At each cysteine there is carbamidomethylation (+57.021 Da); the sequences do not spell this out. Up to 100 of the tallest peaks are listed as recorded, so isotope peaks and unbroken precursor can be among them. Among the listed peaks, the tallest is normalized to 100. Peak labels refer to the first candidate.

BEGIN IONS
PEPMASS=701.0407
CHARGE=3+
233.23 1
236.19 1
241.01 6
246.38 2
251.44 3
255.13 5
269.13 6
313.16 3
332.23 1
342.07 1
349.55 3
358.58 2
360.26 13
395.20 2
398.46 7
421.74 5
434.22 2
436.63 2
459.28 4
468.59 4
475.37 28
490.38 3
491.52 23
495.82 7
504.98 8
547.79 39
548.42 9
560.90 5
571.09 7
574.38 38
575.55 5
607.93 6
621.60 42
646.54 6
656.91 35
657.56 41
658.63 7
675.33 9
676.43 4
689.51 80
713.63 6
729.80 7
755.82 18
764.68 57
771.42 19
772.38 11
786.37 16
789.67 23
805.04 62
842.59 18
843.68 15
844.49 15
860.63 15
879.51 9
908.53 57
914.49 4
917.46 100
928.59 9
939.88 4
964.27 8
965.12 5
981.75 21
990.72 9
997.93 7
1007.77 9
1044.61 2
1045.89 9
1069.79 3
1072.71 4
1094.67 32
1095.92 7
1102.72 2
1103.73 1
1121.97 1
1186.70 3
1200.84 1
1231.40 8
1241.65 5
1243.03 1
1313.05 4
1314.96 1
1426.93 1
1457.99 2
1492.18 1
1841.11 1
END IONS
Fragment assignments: [(917.46, "y16^2+"), (805.04, "b14-H2O^2+"), (764.68, "b13^2+"), (621.60, "b10^2+"), (547.79, "b9^2+"), (574.38, "y5"), (656.91, "b11^2+"), (1094.67, "b9"), (475.37, "y4"), (491.52, "b8^2+"), (789.67, "y7"), (981.75, "b8"), (771.42, "y7-H2O"), (842.59, "y8-H2O"), (755.82, "b13-H2O^2+"), (786.37, "y14-H2O^2+ or y14-NH3^2+"), (860.63, "y8"), (360.26, "y3"), (772.38, "y7-H2O isotope"), (1007.77, "y9"), (928.59, "b16^2+"), (675.33, "y6"), (990.72, "y9-NH3"), (964.27, "b17^2+"), (398.46, "b3"), (269.13, "b2"), (575.55, "y5 isotope"), (560.90, "y10^2+"), (1241.65, "b10"), (676.43, "y6 isotope"), (1313.05, "b11"), (251.44, "b2-H2O"), (246.38, "y2"), (1426.93, "b12")]
First choice: (ac)-IIEDLRAQIFANTVDNAR - fair
Measured neutral mass: 2100.100 Da

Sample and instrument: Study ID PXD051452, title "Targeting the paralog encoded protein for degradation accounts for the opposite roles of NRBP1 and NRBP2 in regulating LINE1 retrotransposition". Organism of origin: Homo sapiens. The enzyme used for digestion was trypsin. Low-resolution MS/MS; allow 0.5 m/z on fragment masses.